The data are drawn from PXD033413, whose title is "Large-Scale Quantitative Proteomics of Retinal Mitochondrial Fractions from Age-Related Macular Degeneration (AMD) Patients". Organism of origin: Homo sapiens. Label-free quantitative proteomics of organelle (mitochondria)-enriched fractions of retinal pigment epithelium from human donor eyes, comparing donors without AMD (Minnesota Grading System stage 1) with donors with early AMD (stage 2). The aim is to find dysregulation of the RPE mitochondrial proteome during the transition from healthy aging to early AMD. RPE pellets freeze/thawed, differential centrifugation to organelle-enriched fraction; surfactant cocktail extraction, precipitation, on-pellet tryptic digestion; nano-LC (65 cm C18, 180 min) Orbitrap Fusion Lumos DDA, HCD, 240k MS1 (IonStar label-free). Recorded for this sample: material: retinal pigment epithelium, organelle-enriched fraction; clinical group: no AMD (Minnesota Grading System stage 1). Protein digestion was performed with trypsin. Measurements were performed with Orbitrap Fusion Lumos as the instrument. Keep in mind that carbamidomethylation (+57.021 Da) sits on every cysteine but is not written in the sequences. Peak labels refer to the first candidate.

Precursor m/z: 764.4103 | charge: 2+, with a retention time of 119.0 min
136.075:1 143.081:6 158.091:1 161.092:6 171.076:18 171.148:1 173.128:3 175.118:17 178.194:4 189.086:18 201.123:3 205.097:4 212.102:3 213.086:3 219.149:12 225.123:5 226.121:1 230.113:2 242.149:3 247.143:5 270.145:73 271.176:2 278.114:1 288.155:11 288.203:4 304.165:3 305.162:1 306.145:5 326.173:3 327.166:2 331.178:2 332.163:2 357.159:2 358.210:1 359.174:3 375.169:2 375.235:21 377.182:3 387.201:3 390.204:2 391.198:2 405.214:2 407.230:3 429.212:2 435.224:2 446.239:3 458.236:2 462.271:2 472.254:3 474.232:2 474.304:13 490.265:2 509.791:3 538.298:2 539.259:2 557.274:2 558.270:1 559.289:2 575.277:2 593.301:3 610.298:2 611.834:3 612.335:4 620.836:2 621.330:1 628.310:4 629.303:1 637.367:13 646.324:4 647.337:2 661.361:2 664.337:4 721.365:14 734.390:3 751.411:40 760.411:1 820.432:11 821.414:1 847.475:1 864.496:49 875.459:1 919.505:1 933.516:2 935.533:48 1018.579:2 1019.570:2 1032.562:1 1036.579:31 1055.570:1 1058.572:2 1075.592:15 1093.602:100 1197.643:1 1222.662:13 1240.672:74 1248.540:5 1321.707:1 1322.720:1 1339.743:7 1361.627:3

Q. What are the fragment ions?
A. 175.118 = y1 | 288.203 = y2 | 375.235 = y3 | 474.304 = y4 | 637.367 = y5 | 751.411 = y6 | 864.496 = y7 | 935.533 = y8 | 1036.579 = y9 | 1093.602 = y10 | 1240.672 = y11 | 620.836 = y11(2+) | 1339.743 = y12 | 189.086 = b2 | 288.155 = b3 | 435.224 = b4 | 664.337 = b7 | 158.091 = y1-NH3 | 271.176 = y2-NH3 | 358.210 = y3-NH3 | 734.390 = y6-NH3 | 847.475 = y7-NH3 | 509.791 = y9-H2O(2+) | 1075.592 = y10-H2O | 538.298 = y10-H2O(2+) | 1222.662 = y11-H2O | 611.834 = y11-H2O(2+) | 1322.720 = y12-NH3 | 661.361 = y12-H2O(2+) | 171.076 = b2-H2O | 270.145 = b3-H2O | 474.232 = b5-H2O | 575.277 = b6-H2O | 646.324 = b7-H2O | 161.092 = a2 | 407.230 = a4 | 173.128 = internal-TV-CO | 201.123 = internal-TV | 205.097 = internal-FG | 212.102 = internal-GTA-H2O | 219.149 = internal-VF-CO | 230.113 = internal-GTA | 247.143 = internal-VF | 278.114 = internal-NY | 304.165 = internal-VFG | 306.145 = internal-FGT | 377.182 = internal-NYV | 391.198 = internal-LNY | 405.214 = internal-TVFG | 490.265 = internal-LNYV | 136.075 = imm. Y | 612.335 = y11-H2O(2+) M+1

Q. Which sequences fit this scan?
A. {"STVFGTALNYVSLR": 0.99}

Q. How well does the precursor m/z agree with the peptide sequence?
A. Compared with the calculated m/z (764.4119), the error amounts to -2.1 ppm.